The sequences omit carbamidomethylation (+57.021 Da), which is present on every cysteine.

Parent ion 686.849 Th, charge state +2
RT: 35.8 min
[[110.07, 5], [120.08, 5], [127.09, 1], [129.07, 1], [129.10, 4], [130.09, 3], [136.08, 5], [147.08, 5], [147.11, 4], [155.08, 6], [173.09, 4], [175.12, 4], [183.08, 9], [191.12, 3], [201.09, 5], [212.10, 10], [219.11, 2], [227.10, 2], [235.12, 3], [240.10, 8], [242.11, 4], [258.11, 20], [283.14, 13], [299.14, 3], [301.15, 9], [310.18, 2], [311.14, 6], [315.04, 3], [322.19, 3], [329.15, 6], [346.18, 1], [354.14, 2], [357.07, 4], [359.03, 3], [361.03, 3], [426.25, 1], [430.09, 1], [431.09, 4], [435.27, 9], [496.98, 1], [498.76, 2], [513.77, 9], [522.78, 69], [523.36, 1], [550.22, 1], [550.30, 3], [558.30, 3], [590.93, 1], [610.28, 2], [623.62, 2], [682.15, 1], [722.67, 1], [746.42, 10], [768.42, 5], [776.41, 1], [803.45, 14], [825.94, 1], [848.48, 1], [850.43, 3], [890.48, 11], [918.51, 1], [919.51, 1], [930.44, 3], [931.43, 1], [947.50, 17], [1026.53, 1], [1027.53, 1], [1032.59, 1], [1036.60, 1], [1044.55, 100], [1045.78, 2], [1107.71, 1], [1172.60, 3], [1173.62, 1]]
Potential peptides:
  EAGAPGSGPVDLFR	very high
Share of listed intensity explained: 77%
Bond coverage: 11 of 13
Species: Homo sapiens
Precursor neutral mass: 1371.683 Da
Ions assigned: 120.08 is imm F, 127.09 is int(PG-28), 129.07 is int(AG), 155.08 is int(PG), 173.09 is a2, 175.12 is y1, 183.08 is b2-18, 201.09 is b2, 240.10 is b3-18, 242.11 is int(PGS), 258.11 is b3, 283.14 is int(GAPG), 299.14 is int(PGSG), 301.15 is a4, 311.14 is b4-18, 322.19 is y2, 329.15 is b4, 435.27 is y3, 513.77 is y10-18^2, 522.78 is y10^2, 550.30 is y4, 558.30 is y11^2, 746.42 is y6, 803.45 is y7, 890.48 is y8, 947.50 is y9, 1026.53 is y10-18, 1027.53 is y10-17, 1044.55 is y10

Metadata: Organism: Homo sapiens. The spectra were recorded with HCD fragmentation.